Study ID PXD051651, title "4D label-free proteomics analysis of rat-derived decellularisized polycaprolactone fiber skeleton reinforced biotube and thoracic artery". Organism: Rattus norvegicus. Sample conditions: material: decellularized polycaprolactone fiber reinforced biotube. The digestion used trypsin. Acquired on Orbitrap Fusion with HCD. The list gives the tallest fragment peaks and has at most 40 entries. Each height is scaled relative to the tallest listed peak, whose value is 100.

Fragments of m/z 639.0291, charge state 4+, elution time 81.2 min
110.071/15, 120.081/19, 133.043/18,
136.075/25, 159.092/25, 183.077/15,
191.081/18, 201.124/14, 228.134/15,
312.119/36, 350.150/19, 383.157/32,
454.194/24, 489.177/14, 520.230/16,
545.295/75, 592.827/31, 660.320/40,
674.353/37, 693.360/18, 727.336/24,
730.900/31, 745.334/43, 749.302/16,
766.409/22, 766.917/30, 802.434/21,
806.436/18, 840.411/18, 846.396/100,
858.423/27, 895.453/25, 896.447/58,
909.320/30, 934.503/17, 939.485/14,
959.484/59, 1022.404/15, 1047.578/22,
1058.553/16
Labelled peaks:
- 909.320: y(7)
- 133.043: immonium C(cam)
- 749.302: y(6)
- 520.230: y(4)
- 1022.404: y(8)
- 489.177: b(4)
Suggested sequence: NC(cam)VDINEC(cam)VLNSLLC(cam)DNGQC(cam)R - fairly high, 90%
Theoretical neutral mass: 2552.0876 Da; Error: -0.1 ppm; Bonds covered: 5 of 20; Protein: Fibrillin-1 (Fbn1, A6HPX0); Protein positions: 763-783; Organism: Rattus norvegicus